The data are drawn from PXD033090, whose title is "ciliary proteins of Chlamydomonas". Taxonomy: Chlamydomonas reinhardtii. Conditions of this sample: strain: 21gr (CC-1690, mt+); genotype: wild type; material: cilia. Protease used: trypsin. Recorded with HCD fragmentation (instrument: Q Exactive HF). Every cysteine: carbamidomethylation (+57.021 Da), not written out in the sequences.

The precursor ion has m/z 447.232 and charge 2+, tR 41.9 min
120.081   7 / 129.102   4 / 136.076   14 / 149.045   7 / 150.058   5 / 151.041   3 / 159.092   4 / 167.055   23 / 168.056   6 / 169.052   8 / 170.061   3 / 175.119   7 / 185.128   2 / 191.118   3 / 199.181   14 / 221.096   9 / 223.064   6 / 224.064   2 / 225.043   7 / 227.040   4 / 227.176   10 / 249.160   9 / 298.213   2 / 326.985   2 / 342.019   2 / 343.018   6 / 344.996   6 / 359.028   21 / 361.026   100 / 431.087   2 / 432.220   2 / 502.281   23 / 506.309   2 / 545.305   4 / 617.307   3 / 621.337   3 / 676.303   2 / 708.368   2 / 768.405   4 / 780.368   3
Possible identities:
- IYDPVMR (80%)
Observed mass: 892.449 Da
Interpreted peaks:
502.281  y(4)
136.076  imm. Y
249.160  a(2)
175.119  y(1)
617.307  y(5)
780.368  y(6)